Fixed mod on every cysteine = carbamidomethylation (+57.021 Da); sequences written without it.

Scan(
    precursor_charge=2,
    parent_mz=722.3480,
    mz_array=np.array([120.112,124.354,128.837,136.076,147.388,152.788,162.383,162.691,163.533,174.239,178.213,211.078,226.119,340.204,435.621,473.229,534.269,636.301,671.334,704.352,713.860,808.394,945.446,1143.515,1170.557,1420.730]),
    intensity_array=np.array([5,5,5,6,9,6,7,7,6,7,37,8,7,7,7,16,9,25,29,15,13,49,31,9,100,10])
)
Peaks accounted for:
534.269 → y4
671.334 → y5
808.394 → y6
945.446 → y7
473.229 → y7++
1170.557 → y9
636.301 → b6
226.119 → PQ internal
Ranked matches: {"ATTPQHHHVMER": "90%"}
Modifications: none | Calculated monoisotopic mass: 1442.6837 Da | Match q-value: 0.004 | Species: Trichoplusia ni

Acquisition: Species listed for the study: Spodoptera frugiperda and Trichoplusia ni. The sample: strain: High Five; material: cells; extract: tryptic peptides, high pH reversed-phase prefractionated; method: MaxQuant Andromeda peak list, HCD FTMS. Cleaved with trypsin. Fragment m/z values are singly charged equivalents where a charge could be assigned, and as recorded otherwise.